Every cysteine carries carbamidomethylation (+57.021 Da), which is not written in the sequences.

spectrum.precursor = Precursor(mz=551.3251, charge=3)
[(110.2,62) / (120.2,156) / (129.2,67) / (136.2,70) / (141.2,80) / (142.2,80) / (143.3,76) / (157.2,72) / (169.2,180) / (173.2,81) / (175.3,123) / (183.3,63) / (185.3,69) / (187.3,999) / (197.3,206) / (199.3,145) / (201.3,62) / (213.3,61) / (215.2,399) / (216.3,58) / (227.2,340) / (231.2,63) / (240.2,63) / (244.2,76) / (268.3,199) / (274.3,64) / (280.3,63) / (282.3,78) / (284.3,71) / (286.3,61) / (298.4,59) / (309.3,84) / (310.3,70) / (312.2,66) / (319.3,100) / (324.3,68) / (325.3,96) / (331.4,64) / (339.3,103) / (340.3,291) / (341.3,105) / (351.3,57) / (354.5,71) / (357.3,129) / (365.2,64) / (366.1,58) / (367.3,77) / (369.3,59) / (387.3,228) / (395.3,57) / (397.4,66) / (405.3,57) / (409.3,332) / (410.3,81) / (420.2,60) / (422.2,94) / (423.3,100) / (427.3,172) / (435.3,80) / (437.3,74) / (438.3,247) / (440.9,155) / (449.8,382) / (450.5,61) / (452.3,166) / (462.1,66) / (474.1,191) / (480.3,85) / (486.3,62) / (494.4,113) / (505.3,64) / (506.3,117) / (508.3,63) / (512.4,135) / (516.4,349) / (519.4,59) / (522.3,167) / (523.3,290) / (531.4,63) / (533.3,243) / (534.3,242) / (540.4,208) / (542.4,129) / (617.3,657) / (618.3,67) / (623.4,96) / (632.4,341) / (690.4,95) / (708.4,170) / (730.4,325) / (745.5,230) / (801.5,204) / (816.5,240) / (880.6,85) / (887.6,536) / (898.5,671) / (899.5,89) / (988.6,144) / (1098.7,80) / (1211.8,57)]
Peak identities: y_1-H2O 157.2 | a_2 187.3 | b_2 215.2 | y_2 274.3 | a_3 284.3 | y_5 2+ 309.3 | b_3 312.2 | y_3 387.3 | b_4-H2O 423.3 | y_8-H2O 2+ 440.9 | y_8 2+ 449.8 | y_9 2+ 506.3 | y_4 516.4 | y_5 617.3 | y_5 iso1 618.3 | b_6-H2O 623.4 | y_6 730.4 | y_7 801.5 | y_8 898.5 | y_8 iso1 899.5 | y_10 1098.7 | y_11 1211.8
Proposed peptide: TLPELSLPALTEIVR - 0.99
Modified residues: none | Calculated monoisotopic mass: 1650.9556 Da | Mass error: -1.3 ppm | Bonds covered: 12 of 14 | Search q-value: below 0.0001 | Residues whose order the peaks leave open: T1-L2, V14-R15

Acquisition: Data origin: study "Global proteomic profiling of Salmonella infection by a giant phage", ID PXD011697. Sample origin: Salmonella phage SPN3US. The proteins were cleaved with trypsin. The peptides were measured on Orbitrap Fusion Lumos. Fragment masses are of low resolution, good to about 0.5 m/z.